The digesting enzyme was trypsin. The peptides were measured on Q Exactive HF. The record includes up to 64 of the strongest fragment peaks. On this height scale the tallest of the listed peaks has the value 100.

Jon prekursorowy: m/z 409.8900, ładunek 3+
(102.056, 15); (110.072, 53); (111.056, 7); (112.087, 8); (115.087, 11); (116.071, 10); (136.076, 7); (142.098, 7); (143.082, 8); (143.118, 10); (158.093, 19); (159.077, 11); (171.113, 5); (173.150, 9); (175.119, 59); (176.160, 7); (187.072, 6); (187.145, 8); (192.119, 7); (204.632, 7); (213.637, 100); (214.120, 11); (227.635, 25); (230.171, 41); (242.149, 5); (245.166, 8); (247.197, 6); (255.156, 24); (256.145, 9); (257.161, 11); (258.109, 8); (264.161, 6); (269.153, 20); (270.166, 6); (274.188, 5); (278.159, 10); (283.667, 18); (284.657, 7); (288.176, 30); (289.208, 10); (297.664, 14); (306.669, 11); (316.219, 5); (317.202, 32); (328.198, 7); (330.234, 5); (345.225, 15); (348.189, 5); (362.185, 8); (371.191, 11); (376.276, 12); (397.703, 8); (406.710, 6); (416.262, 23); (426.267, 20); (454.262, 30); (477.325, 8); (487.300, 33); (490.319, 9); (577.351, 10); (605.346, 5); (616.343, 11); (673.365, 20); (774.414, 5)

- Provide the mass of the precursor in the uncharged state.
  From (m/z − 1.00728) × 3 we get 1226.648 Da.

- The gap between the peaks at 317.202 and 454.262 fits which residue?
  For a gap of 137.060, the match is histidine (H), with residue mass 137.059.

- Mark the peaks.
  175.119,y1 +R
274.188,y2 +V
345.225,y3 +A
416.262,y4 +A
487.300,y5 +A
616.343,y6 +E
673.365,y7 +G
774.414,y8 +T
317.202,b1 +[+229.1629]-S
454.262,b2 +H
227.635,b2^2+
278.159,b3^2+ +T
306.669,b4^2+ +G
371.191,b5^2+ +E
406.710,b6^2+ +A
158.093,y1-NH3
257.161,y2-NH3
328.198,y3-NH3
269.153,b3-H2O^2+
297.664,b4-H2O^2+
362.185,b5-H2O^2+
397.703,b6-H2O^2+
289.208,a1
426.267,a2
115.087,internal AA-CO
143.082,internal AA
143.118,internal AV-CO
159.077,internal TG
171.113,internal AV
187.072,internal GE
214.120,internal AAA
242.149,internal AAV
258.109,internal GEA
102.056,imm(E)
110.072,imm(H)
112.087,imm(R-NH3)
230.171,cleaved tag

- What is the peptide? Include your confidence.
    [+229.1629]-SHTGEAAAVR (0.90)

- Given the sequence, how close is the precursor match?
  The error is -7.2 ppm relative to the theoretical m/z of 409.8930.

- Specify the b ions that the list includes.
  b1, b2, b3, b4, b5 and b6.

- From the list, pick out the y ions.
  y1, y2, y3, y4, y5, y6, y7 and y8.